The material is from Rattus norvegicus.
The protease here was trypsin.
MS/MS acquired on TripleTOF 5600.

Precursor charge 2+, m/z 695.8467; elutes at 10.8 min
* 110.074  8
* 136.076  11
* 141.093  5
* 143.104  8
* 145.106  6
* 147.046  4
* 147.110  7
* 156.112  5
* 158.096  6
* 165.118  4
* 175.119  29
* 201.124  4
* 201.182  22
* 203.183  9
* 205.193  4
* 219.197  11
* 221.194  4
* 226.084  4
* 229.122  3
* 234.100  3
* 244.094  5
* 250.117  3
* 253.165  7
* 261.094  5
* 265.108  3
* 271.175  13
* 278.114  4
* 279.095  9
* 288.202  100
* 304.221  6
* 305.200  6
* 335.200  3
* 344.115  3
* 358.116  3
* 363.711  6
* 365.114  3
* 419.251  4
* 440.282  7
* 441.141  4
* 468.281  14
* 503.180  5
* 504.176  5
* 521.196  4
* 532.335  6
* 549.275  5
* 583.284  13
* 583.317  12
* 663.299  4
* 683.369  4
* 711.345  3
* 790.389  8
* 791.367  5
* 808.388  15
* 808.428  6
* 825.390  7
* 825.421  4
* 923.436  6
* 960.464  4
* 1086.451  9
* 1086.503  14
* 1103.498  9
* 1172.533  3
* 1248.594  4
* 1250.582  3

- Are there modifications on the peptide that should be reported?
  Reportable modification: yes; an iTRAQ 8-plex tag on the N-terminus.

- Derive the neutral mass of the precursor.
  Taking the proton mass 1.00728 off the m/z and then multiplying by 2 gives 1389.679 Da.

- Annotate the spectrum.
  {"175.119": "y1 +R", "288.202": "y2 +I", "808.388": "y6", "923.436": "y7 +D", "468.281": "b1 +[iTRAQ8plex]-Y", "825.390": "b4 +DQN", "1103.498": "b6 +YD", "271.175": "y2-NH3", "549.275": "y4-NH3", "663.299": "y5-NH3", "790.389": "y6-H2O", "791.367": "y6-NH3", "1086.451": "b6-NH3", "440.282": "a1", "683.369": "a3", "244.094": "int. DQ", "250.117": "int. NY-CO", "278.114": "int. NY", "136.076": "Y immonium"}

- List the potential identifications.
  [iTRAQ8plex]-YDQNYDIR [very high, 98%]

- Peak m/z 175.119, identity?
  The ion observed at m/z 175.119 is y1. It represents the last residue (R), charge 1+.

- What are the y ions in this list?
  y1, y2, y6 and y7.

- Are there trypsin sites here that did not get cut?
  Zero missed sites.